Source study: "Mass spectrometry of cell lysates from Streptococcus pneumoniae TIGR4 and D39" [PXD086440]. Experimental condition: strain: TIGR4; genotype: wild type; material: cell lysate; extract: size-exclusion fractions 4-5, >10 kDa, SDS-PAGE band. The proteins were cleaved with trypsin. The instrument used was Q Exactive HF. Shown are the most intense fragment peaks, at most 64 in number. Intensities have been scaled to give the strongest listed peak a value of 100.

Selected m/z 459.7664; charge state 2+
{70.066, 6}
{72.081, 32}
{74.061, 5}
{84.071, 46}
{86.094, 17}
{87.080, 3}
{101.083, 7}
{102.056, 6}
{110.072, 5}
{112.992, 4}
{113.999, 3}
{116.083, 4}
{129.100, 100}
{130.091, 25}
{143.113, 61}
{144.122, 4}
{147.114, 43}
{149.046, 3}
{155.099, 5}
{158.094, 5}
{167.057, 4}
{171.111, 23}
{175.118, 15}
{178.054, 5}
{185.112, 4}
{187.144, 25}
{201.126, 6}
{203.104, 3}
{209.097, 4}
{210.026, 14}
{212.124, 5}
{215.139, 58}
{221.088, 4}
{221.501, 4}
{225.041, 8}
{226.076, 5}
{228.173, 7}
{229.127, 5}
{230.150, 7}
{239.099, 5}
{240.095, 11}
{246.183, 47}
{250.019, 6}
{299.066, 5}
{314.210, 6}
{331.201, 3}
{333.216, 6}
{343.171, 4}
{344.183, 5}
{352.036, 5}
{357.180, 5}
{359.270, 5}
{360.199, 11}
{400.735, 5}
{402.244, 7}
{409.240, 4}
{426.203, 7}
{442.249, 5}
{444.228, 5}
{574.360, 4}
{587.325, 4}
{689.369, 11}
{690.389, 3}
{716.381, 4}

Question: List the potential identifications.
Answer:
* TKDIQSVK	99%

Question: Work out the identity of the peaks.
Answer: 72.081: immonium V, 74.061: a1+, 147.114: y1+, 228.173: y2-H2O+, 230.150: b2+, 246.183: y2+, 333.216: y3+, 357.180: DIQ internal, 400.735: y7-NH3++, 409.240: y7++, 574.360: y5+

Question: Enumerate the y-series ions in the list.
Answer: y1, y2, y3, y5 and y7.

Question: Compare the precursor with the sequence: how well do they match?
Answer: The m/z calculates to 459.7664, so the error is +0.1 ppm.